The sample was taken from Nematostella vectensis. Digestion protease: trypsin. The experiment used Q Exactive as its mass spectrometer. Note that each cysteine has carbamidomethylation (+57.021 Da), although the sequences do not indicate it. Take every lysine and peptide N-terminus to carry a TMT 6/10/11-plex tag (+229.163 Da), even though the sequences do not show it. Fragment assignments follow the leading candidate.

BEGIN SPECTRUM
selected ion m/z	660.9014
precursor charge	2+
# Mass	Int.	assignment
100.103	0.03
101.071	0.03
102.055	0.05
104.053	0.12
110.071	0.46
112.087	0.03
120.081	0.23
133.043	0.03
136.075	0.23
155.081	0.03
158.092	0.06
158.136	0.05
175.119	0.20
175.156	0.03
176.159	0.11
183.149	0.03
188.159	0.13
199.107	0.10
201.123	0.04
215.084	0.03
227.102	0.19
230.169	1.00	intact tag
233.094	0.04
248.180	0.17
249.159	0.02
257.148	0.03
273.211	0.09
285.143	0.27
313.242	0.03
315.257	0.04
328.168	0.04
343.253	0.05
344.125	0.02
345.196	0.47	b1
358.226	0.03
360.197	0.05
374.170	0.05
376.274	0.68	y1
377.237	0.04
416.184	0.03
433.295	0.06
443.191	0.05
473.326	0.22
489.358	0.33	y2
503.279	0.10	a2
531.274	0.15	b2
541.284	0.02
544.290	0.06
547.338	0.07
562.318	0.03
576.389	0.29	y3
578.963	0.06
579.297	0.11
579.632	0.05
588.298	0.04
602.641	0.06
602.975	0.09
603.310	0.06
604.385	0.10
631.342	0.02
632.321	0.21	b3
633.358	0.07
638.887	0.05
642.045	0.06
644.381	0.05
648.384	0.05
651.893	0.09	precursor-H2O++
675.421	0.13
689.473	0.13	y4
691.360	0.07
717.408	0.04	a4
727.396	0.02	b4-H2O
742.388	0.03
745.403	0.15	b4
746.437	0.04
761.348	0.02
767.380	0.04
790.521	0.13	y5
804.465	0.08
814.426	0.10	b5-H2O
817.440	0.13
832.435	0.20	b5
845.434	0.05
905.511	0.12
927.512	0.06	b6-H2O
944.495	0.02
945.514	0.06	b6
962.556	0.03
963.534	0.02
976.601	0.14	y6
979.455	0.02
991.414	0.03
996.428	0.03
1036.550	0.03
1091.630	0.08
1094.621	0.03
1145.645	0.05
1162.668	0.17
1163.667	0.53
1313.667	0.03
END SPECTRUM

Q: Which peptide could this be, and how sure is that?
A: DWTLSIK - near certain

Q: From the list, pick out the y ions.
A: y1, y2, y3, y4, y5 and y6.